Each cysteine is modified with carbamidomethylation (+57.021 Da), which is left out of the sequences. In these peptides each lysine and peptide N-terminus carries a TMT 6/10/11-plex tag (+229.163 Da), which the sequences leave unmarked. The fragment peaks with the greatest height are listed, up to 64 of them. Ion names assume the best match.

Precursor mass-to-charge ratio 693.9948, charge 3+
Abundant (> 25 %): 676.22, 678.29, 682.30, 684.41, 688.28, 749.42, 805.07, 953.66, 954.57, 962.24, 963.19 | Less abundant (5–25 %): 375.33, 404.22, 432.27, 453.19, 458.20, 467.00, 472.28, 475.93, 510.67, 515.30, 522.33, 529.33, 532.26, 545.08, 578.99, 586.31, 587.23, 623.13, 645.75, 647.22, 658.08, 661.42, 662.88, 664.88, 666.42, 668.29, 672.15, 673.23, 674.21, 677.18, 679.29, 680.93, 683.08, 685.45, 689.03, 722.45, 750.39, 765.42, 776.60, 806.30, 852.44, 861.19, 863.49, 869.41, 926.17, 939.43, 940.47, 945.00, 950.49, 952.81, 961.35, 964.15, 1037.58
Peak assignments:
* 532.26 = y5
* 869.41 = y8 +SSY
* 522.33 = y10^2 +SS
* 666.42 = y14^2
* 776.60 = y16^2 +GY
* 805.07 = y17^2 +G
* 472.28 = b2 +NQ
* 529.33 = b3 +G
* 586.31 = b4 +G
* 749.42 = b5 +Y
* 375.33 = b5^2
* 863.49 = b7 +GG
* 950.49 = b8 +S
* 1037.58 = b9 +S
* 953.66 = b18^2
* 458.20 = y4-17
* 515.30 = y5-17
* 678.29 = y6-17
* 852.44 = y8-17
* 688.28 = precursor-18^3
* 587.23 = b4 isotope
* 679.29 = y6-17 isotope
* 750.39 = b5 isotope
Interpretation: NQGGYGGSSSSSSYGSGRR
Confidence: confident
Mods: only the fixed ones | Molecular formula: C80[13C]4H131N28[15N]O33 | Error: +2.7 ppm | Share of listed intensity explained: 36% | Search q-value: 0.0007 | Measured neutral mass: 2078.963 Da | Order taken from the database: N1-Q2, S12-Y14, G15-R18

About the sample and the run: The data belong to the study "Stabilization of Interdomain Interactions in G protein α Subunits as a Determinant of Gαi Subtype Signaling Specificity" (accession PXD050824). Species: Homo sapiens. On-bead tryptic digestion of proximity-labeled proteins, TMT 11-plex labeling, high-pH reversed-phase fractionation into eight fractions; nanoLC C18 50 cm, Orbitrap Fusion with multinotch SPS-MS3 quantitation. For digestion, trypsin was used. Instrument and fragmentation method: Orbitrap Fusion, CID. Fragment m/z values are accurate only to about 0.5.